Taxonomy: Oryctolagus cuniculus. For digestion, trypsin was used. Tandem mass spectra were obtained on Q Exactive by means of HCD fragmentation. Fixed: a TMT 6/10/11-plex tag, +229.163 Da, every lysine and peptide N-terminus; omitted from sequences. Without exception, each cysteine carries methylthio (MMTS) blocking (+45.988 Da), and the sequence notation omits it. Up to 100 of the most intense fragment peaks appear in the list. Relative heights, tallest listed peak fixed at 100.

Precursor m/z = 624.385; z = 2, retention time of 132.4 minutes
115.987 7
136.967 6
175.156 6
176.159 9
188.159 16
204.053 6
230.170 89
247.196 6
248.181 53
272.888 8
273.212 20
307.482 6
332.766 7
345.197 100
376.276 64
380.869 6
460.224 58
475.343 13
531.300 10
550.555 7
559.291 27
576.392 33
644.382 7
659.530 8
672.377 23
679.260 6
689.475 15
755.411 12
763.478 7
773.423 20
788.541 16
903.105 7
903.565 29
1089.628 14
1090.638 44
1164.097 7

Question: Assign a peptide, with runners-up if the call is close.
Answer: N(deam)DVITVK [secure]

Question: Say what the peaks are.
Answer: 230.170 is whole tag; 345.197 is b1; 376.276 is y1; 460.224 is b2; 475.343 is y2; 531.300 is a3; 559.291 is b3; 576.392 is y3; 644.382 is a4; 672.377 is b4; 689.475 is y4; 755.411 is b5-18; 773.423 is b5; 788.541 is y5; 903.565 is y6

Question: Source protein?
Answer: Dihydrolipoyllysine-residue succinyltransferase component of 2-oxoglutarate dehydrogenase complex, mitochondrial (DLST, G1T9T5), residues 145 to 151.

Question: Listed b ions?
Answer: b1, b2, b3, b4 and b5.

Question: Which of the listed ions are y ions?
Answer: y1, y2, y3, y4, y5 and y6.